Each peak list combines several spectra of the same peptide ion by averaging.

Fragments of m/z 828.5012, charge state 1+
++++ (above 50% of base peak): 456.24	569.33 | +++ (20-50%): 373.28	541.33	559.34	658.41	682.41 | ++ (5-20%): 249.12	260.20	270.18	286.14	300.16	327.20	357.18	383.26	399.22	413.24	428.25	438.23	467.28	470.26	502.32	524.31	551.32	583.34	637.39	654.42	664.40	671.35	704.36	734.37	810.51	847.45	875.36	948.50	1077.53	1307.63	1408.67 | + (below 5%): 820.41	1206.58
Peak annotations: y2 at 260.20, y3 at 373.28, b4 at 456.24, b5 at 569.33, b6 at 682.41, b4-H2O at 438.23, b5-H2O at 551.32, b6-H2O at 664.40, a4 at 428.25, a5 at 541.33, a6 at 654.42, parent-H2O at 810.51
Best match: ANNRLLK (0.80)

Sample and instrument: Sample origin: Mus musculus. The technique used to fragment the peptides was HCD.